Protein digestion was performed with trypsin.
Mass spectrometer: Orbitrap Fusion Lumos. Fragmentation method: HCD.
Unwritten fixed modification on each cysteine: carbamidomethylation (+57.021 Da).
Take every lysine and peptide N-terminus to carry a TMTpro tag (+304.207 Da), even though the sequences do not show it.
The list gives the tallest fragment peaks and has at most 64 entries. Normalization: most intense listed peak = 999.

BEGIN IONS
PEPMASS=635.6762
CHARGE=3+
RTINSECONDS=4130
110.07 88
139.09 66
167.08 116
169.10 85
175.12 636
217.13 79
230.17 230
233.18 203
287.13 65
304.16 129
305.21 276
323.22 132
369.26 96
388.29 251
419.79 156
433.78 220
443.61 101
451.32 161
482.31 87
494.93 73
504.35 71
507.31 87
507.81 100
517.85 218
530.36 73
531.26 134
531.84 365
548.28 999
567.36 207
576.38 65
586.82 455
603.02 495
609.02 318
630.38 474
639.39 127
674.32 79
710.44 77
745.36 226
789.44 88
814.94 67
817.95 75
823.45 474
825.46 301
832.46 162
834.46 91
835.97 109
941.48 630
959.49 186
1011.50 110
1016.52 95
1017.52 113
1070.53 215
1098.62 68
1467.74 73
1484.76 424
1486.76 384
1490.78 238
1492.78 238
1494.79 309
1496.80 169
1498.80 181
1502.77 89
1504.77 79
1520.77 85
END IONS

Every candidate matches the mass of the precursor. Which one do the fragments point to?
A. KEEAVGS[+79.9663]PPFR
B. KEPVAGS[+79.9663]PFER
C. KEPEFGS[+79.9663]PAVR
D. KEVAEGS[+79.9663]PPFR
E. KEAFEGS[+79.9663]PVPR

B fits best.

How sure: confident
Peak identities: {"y1": 175.12, "y2": 304.16, "y4": 548.28, "b1++": 369.26, "b2++": 433.78, "b3++": 482.31, "b4++": 531.84, "b5++": 567.36, "y2-NH3": 287.13, "y4-NH3": 531.26, "y6-H3PO4": 674.32, "y7-H3PO4": 745.36, "y9-H3PO4": 941.48, "y10-H3PO4": 1070.53, "b7-H3PO4++": 630.38, "parent-H3PO4+++": 603.02, "whole tag": 305.21}